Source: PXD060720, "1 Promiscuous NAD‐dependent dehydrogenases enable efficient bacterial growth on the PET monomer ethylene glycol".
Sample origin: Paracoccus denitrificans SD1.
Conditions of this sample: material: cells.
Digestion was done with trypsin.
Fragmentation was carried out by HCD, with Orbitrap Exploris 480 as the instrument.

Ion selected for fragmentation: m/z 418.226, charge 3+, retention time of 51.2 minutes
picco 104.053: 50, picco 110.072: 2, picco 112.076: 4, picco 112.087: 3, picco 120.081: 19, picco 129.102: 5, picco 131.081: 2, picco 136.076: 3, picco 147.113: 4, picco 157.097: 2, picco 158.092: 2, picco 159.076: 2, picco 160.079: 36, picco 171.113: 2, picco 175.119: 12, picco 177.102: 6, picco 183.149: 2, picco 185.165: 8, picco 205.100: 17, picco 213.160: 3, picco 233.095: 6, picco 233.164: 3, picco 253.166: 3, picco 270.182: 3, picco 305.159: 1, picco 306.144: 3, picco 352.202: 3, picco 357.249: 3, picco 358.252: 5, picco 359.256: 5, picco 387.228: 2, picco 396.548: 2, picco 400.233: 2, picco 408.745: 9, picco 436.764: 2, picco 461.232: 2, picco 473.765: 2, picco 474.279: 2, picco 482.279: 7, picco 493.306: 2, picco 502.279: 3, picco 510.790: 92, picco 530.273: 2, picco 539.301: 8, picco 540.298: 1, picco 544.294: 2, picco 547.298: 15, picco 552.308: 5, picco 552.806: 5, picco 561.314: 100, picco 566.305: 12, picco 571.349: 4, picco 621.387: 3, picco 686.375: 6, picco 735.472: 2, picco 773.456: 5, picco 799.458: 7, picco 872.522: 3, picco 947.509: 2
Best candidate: MTGFLRPQFR
Match probability: 99%
PTMs: none | Elemental formula: C57H89N17O13S | Calculated mass: 1251.6546 Da | Backbone bonds with an ion: 7 of 9 | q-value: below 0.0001 | Protein match: LPS-assembly protein LptD (lptD, A1B0G7) | Position in protein: 282-291 | Taxon: Paracoccus denitrificans | Neutral mass: 1251.656 Da
Peak identities:
mz,ion
561.314,y9^2
510.790,y8^2
104.053,imm M
120.081,imm F
205.100,a2
547.298,y4
175.119,y1
408.745,y6^2
482.279,y7^2
799.458,y6-NH3
233.095,b2
686.375,y5-NH3
552.806,y9-NH3^2
552.308,y9-H2O^2
112.087,imm R-NH3
352.202,y5^2
502.279,y8-NH3^2
306.144,int TGF
474.279,int GFLR
473.765,y7-NH3^2
158.092,y1-NH3
159.076,int TG
530.273,y4-NH3
131.081,int TG-CO
400.233,y6-NH3^2
305.159,y2-NH3